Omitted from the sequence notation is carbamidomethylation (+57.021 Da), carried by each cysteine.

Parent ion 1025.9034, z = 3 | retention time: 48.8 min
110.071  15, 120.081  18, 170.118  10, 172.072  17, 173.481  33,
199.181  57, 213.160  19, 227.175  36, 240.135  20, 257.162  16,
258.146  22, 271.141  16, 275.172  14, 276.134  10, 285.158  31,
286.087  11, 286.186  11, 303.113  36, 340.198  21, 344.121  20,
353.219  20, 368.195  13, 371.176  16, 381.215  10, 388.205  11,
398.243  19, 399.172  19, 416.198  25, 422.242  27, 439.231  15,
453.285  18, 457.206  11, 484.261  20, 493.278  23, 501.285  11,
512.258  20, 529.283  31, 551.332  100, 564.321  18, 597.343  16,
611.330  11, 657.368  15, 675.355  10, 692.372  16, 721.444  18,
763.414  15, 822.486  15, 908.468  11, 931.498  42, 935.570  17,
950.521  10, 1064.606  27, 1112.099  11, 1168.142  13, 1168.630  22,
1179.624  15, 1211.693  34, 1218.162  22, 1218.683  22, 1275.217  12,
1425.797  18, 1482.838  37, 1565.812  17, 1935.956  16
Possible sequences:
#1 LLGNMIVIVLGHHLGK(+86.04)DFTPAAQAAFQK	80%
Precursor neutral mass: 3074.688 Da
Ion assignments: 110.071 imm H; 120.081 imm F; 199.181 a2; 227.175 b2; 240.135 internal-PAA; 257.162 y2-H2O; 258.146 y2-NH3; 271.141 internal-AAQ; 275.172 y2; 285.158 internal-LGN; 303.113 internal-GNM; 368.195 internal-PAAQ; 381.215 b4-NH3; 398.243 b4; 416.198 internal-LGNM; 422.242 y3; 439.231 internal-PAAQA; 493.278 y4; 501.285 a5; 512.258 b5-NH3; 529.283 b5; 564.321 y5; 675.355 y6-NH3; 692.372 y6; 763.414 y7; 908.468 y16²⁺; 931.498 y9; 935.570 b9-H2O; 950.521 y26³⁺; 1064.606 b19-NH3²⁺; 1168.142 y21²⁺; 1179.624 y11; 1565.812 y14; 1935.956 y17-NH3

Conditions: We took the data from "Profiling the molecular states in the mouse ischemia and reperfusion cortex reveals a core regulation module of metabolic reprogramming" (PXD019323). Organism: Mus musculus. The proteins underwent trypsin digestion. Recorded with HCD fragmentation (instrument: Q Exactive Plus).